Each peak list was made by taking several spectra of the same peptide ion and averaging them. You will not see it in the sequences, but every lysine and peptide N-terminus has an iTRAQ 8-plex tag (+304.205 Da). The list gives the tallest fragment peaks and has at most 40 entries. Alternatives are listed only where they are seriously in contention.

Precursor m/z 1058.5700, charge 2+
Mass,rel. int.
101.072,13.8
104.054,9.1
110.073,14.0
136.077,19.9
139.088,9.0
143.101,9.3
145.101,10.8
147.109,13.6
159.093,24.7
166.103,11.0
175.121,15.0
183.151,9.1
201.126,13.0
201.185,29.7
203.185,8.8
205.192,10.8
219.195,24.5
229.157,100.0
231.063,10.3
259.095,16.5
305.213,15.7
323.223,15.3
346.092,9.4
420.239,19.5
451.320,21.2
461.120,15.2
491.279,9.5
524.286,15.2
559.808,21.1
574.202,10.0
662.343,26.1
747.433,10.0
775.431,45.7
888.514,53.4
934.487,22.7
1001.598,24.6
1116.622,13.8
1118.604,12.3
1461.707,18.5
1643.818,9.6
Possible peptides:
- DAGNIIIDDDDISLLPL (0.99)
PTMs: only the fixed ones
Protein: Lipopolysaccharide export system ATP-binding protein LptB (lptB, P0A9V1)
Residues: 56-72
Residues the ladder does not order: G3-N4, I12-L15, P16-L17
Ions assigned: IS internal at 201.126 | y2 at 229.157 | DD internal at 231.063 | intact tag at 305.213 | DDD internal at 346.092 | b1 at 420.239 | DDDD internal at 461.120 | b2 at 491.279 | b4 at 662.343 | a5 at 747.433 | b5 at 775.431 | b6 at 888.514 | b7 at 1001.598 | b8 at 1116.622 | b11 at 1461.707 | b13-H2O at 1643.818

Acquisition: The sample derives from Escherichia coli. MS/MS fragmentation: HCD.